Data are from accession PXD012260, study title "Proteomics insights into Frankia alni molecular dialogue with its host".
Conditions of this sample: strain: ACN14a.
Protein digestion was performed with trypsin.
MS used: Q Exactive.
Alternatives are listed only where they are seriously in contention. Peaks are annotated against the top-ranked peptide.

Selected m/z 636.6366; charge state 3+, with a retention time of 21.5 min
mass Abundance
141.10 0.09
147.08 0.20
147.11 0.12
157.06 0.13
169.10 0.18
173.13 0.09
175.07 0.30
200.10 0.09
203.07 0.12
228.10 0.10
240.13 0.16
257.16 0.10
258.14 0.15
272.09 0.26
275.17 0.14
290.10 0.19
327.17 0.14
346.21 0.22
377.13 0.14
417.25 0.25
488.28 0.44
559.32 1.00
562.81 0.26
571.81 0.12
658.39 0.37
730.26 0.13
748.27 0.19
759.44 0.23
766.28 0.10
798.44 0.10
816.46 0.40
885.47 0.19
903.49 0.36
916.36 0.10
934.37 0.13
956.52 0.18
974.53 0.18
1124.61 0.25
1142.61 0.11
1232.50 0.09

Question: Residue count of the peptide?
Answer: Its length is 22 residues.

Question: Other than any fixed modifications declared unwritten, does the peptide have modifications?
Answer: No modification to report.

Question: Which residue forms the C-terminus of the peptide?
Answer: Lysine (K).

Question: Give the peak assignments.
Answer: 147.11 (y1), 275.17 (y2), 346.21 (y3), 417.25 (y4), 488.28 (y5), 559.32 (y6), 658.39 (y7), 759.44 (y8), 816.46 (y9), 903.49 (y10), 974.53 (y11), 1142.61 (y13), 571.81 (y13^2), 175.07 (b2), 290.10 (b3), 377.13 (b4), 766.28 (b9), 934.37 (b11), 257.16 (y2-18), 258.14 (y2-17), 798.44 (y9-18), 885.47 (y10-18), 956.52 (y11-18), 1124.61 (y13-18), 562.81 (y13-18^2), 157.06 (b2-18), 272.09 (b3-18), 748.27 (b9-18), 916.36 (b11-18), 1232.50 (b15-18), 147.08 (a2), 141.10 (PA-28 internal), 169.10 (PA internal), 200.10 (AQ internal), 203.07 (SD internal), 240.13 (PAA internal), 327.17 (SPAA internal)

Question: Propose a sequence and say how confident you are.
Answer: SSDSSGGTSPAASGTVAAAAQK
Probability: 99%

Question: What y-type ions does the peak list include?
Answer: y1, y2, y3, y4, y5, y6, y7, y8, y9, y10, y11 and y13.